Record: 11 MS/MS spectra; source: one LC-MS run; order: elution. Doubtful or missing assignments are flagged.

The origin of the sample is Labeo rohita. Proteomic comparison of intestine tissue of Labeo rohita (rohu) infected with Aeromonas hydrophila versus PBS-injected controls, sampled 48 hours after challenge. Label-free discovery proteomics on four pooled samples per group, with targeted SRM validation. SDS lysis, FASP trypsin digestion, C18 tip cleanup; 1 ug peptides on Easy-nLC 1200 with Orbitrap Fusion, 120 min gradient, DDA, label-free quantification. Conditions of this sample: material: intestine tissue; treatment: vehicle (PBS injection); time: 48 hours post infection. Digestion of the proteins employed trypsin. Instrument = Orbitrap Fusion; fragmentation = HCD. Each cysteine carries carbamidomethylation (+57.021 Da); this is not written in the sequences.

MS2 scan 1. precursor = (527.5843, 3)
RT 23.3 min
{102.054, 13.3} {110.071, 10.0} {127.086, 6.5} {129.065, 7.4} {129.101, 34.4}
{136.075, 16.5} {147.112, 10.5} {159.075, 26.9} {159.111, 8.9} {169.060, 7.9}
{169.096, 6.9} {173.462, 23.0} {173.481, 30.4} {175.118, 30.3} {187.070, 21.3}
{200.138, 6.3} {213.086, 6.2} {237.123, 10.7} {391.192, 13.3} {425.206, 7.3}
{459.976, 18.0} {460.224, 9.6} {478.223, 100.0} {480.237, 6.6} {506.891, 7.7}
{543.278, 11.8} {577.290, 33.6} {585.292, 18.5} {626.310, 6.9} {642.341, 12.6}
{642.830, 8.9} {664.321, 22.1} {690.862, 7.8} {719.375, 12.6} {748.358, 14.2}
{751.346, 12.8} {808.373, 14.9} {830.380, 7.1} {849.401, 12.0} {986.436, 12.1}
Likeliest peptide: AKDEVTEGSSVSTDR
Reliability: very strong
Peak labels: y_4+ at 478.223 | y_5+ at 577.290 | y_1+ at 175.118 | internal-EG-CO at 159.075 | y_6+ at 664.321 | internal-EG at 187.070 | y_8+ at 808.373 | Imm-E at 102.054 | y_3+ at 391.192 | y_7+ at 751.346 | b_10-H2O+ at 986.436 | b_5+ at 543.278 | internal-EG-H2O at 169.060 | b_8+ at 830.380 | b_6-H2O+ at 626.310 | b_2+ at 200.138

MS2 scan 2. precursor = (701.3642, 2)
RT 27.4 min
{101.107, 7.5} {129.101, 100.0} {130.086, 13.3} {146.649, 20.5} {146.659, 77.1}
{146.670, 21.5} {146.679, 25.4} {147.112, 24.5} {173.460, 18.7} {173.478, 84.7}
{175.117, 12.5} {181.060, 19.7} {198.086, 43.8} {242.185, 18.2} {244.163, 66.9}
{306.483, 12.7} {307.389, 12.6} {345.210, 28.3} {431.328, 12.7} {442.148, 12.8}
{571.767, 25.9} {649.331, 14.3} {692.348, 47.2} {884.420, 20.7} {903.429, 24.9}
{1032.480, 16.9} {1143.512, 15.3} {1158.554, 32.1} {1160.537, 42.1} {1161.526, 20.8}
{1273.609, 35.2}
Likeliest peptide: KLQESNIEDTPK
Reliability: very strong
Peak labels: y_1-H2O+ at 129.101 | y_2+ at 244.163 | parent-H2O++ at 692.348 | y_10+ at 1160.537 | y_11+ at 1273.609 | b_10+ at 1158.554 | y_3+ at 345.210 | y_10-H2O++ at 571.767 | y_8+ at 903.429 | y_1+ at 147.112 | b_2+ at 242.185 | y_9+ at 1032.480 | y_10-NH3+ at 1143.512 | y_1-NH3+ at 130.086 | a_1+ at 101.107

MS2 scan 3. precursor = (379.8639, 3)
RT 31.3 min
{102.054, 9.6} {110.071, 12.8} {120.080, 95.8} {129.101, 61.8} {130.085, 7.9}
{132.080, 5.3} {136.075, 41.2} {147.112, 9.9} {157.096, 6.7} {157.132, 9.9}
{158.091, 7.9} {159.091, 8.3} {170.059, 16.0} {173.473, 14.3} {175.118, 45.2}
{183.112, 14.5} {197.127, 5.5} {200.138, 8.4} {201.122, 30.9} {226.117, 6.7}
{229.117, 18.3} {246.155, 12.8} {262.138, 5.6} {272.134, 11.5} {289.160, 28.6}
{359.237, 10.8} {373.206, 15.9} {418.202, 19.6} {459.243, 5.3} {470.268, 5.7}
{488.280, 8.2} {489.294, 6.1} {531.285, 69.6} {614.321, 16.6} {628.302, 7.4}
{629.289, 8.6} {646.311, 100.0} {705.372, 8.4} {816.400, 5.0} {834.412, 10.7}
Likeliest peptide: FGVETDKVDK
Reliability: very strong
Peak labels: Imm-F at 120.080 | y_1-H2O+ at 129.101 | y_7+ at 834.412 | y_1+ at 147.112 | Imm-E at 102.054 | y_6+ at 705.372 | y_1-NH3+ at 130.085 | y_4+ at 489.294 | y_2+ at 262.138 | y_7-H2O+ at 816.400

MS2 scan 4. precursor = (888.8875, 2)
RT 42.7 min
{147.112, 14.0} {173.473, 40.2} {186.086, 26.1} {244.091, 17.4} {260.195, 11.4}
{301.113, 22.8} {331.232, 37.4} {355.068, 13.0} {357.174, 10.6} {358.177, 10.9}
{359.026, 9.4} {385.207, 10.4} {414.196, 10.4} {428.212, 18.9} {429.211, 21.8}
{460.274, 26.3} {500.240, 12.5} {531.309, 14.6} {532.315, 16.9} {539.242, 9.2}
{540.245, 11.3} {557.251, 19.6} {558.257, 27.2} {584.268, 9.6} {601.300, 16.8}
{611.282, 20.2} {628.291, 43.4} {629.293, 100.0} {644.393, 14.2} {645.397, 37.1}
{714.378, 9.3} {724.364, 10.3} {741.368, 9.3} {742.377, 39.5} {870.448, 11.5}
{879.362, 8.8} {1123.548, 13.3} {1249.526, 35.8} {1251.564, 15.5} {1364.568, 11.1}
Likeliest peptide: NADINPCIEESDGSQK
Reliability: strong
Peak labels: y_11+ at 1249.526 | b_2+ at 186.086 | b_3+ at 301.113 | y_1+ at 147.112 | b_4+ at 414.196 | y_8+ at 879.362

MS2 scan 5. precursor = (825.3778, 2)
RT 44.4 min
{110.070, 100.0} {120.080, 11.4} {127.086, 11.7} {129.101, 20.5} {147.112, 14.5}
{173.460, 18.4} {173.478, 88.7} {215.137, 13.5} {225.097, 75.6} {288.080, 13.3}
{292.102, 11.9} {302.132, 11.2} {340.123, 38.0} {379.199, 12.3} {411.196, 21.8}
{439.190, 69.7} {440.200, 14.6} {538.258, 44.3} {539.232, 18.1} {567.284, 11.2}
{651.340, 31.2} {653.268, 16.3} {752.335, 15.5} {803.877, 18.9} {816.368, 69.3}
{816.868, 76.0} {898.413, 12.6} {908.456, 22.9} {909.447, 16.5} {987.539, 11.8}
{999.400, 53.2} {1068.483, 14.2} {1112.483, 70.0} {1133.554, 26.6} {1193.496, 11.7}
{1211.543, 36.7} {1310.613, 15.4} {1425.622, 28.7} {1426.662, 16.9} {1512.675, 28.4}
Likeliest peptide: HSDVVLSCVNCTMK
Reliability: very strong
Peak labels: Imm-H at 110.070 | parent-H2O++ isotope at 816.868 | b_2+ at 225.097 | y_9+ at 1112.483 | b_4+ at 439.190 | parent-H2O++ at 816.368 | y_8+ at 999.400 | b_5+ at 538.258 | b_3+ at 340.123 | y_10+ at 1211.543 | b_6+ at 651.340 | y_13+ at 1512.675 | a_4+ at 411.196 | y_1-H2O+ at 129.101 | y_4+ at 539.232 | y_5+ at 653.268 | y_6+ at 752.335 | y_11+ at 1310.613 | y_1+ at 147.112 | y_3+ at 379.199 | internal-SDV at 302.132

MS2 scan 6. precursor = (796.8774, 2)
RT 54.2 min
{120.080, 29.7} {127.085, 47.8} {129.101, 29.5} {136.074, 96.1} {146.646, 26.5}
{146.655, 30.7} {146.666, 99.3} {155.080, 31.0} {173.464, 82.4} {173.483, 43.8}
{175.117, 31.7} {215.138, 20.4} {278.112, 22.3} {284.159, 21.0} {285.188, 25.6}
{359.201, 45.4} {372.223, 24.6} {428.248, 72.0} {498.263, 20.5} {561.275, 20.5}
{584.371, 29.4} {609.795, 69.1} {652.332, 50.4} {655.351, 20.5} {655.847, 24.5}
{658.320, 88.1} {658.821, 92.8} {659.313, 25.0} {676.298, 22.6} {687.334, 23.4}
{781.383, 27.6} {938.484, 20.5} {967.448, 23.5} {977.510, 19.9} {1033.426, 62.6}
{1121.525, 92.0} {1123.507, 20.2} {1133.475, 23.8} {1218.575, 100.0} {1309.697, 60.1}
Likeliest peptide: YGGPPPGWEGPPPER
Reliability: very strong
Peak labels: y_11+ at 1218.575 | Imm-Y at 136.074 | y_12++ isotope at 658.821 | y_10+ at 1121.525 | y_12++ at 658.320 | y_11++ at 609.795 | y_6+ at 652.332 | y_1+ at 175.117 | y_7+ at 781.383 | y_8+ at 967.448 | b_3+ at 278.112 | y_4+ at 498.263 | y_10++ at 561.275

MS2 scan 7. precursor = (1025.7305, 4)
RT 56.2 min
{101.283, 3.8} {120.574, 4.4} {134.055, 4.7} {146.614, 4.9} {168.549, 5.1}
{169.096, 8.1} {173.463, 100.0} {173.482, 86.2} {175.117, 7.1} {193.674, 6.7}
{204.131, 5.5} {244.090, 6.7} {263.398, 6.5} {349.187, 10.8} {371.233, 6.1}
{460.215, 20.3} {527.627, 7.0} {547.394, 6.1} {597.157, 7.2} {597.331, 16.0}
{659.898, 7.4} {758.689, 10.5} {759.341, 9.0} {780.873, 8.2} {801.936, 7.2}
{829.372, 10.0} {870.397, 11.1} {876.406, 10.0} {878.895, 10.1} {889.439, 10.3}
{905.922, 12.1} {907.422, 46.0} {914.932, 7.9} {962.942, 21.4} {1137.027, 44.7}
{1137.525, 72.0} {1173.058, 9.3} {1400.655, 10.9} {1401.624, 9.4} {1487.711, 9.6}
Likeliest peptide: MGGEGPPLHPQSPQQNTAPAYQPSAASPNYHYEPEPVR
Reliability: strong
Peak labels: y_20++ isotope at 1137.525 | y_16++ at 907.422 | y_20++ at 1137.027 | b_19++ at 962.942 | internal-PAYQ at 460.215 | y_5+ at 597.331 | b_18-NH3++ at 905.922 | b_17-NH3++ at 870.397 | y_11+ at 1400.655 | y_7+ at 889.439 | b_17++ at 878.895 | b_9+ at 876.406 | y_12+ at 1487.711 | y_1+ at 175.117 | internal-GGE at 244.090 | y_3+ at 371.233

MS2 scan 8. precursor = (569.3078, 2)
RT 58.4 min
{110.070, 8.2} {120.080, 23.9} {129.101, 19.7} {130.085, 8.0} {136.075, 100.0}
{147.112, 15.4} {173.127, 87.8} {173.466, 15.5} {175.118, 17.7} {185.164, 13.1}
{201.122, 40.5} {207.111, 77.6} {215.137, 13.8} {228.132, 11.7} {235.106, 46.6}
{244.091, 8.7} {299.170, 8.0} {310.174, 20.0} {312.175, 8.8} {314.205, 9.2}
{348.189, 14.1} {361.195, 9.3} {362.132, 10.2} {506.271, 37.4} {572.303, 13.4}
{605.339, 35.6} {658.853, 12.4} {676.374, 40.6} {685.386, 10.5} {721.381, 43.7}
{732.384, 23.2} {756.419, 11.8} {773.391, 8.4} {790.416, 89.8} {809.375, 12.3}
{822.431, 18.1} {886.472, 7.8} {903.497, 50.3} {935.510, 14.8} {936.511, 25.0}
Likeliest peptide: AYLNAVTVMR
Reliability: very strong
Peak labels: Imm-Y at 136.075 | y_7+ at 790.416 | a_2+ at 207.111 | y_8+ at 903.497 | b_2+ at 235.106 | y_6+ at 676.374 | y_4+ at 506.271 | y_5+ at 605.339 | y_1+ at 175.118 | b_3+ at 348.189 | internal-LN at 228.132 | y_7-NH3+ at 773.391 | internal-LNA at 299.170 | y_8-NH3+ at 886.472
Probably co-isolated: SILTPTFSAAK/2 at m/z 568.32, with y_1+ at 147.112 | b_2+ at 201.122 | b_3+ at 314.205 | y_7+ at 721.381 | y_8+ at 822.431 | y_9+ at 935.510

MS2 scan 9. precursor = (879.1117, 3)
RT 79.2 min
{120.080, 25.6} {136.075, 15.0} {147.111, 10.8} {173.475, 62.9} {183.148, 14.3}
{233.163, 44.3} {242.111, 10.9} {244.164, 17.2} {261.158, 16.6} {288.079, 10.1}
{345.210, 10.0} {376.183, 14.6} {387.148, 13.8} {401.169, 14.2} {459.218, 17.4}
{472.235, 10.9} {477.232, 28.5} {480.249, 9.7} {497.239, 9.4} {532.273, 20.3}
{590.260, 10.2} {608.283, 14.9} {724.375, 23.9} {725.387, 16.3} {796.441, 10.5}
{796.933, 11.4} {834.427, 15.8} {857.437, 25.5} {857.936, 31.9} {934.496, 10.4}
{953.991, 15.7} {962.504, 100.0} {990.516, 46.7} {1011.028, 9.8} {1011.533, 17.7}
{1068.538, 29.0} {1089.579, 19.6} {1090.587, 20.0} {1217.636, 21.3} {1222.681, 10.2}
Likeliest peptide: VDDGIDSQDVAADLGVDHQVIVGAVK
Reliability: weak
Peak labels: y_21++ at 1068.538 | y_20++ isotope at 1011.533 | b_4+ at 387.148 | y_1+ at 147.111 | y_16++ at 796.441 | y_20++ at 1011.028

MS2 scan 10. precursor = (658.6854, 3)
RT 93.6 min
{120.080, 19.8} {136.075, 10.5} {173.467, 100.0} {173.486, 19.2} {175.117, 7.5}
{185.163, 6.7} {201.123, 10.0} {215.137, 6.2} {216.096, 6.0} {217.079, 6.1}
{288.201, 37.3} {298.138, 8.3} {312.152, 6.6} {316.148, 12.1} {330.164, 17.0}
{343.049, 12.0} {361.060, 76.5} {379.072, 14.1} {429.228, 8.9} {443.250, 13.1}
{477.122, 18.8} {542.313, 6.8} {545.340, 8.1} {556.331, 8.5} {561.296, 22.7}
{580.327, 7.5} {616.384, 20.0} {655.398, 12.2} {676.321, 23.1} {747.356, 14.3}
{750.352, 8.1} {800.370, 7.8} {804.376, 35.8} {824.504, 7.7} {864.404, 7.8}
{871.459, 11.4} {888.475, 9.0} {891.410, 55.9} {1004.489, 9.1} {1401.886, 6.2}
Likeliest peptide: LTDIIVSEVLSGADGTDIR
Reliability: very strong
Peak labels: y_9+ at 891.410 | y_2+ at 288.201 | y_8+ at 804.376 | y_6+ at 676.321 | y_5+ at 561.296 | b_3+ at 330.164 | y_7+ at 747.356 | b_4+ at 443.250 | b_6+ at 655.398 | internal-VSE at 316.148 | b_8+ at 871.459 | internal-LS at 201.123 | y_10+ at 1004.489 | internal-IVSE at 429.228 | b_5+ at 556.331 | internal-VSE-H2O at 298.138 | y_1+ at 175.117 | b_3-H2O+ at 312.152 | b_2+ at 215.137 | internal-TD at 217.079 | internal-SGA at 216.096

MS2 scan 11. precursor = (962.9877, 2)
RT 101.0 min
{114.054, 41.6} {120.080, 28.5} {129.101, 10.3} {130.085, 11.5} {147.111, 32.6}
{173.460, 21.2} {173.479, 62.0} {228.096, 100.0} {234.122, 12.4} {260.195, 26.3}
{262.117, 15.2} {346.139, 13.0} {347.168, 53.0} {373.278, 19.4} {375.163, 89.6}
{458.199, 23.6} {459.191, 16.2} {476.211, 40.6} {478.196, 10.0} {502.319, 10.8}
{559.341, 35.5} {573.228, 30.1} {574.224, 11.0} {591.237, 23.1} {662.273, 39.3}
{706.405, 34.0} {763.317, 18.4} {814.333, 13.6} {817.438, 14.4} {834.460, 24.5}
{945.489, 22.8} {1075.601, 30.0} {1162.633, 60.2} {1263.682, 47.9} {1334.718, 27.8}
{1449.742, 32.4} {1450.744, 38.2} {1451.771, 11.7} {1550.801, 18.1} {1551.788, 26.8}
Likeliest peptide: (ac)-ANFTDATSLQQFGELLK
Reliability: very strong
Peak labels: b_2+ at 228.096 | b_3+ at 375.163 | y_10+ at 1162.633 | a_3+ at 347.168 | y_11+ at 1263.682 | b_1+ at 114.054 | b_4+ at 476.211 | b_6+ at 662.273 | y_13+ isotope at 1450.744 | y_5+ at 559.341 | y_6+ at 706.405 | y_1+ at 147.111 | y_13+ at 1449.742 | b_5-H2O+ at 573.228 | y_9+ at 1075.601 | Imm-F at 120.080 | y_12+ at 1334.718 | y_2+ at 260.195 | y_7+ at 834.460 | b_4-H2O+ at 458.199 | b_5+ at 591.237 | y_8-NH3+ at 945.489 | y_3+ at 373.278 | b_7+ at 763.317 | y_14+ at 1550.801 | internal-NF at 262.117 | y_7-NH3+ at 817.438 | internal-NF-CO at 234.122 | y_1-NH3+ at 130.085 | y_4+ at 502.319 | y_1-H2O+ at 129.101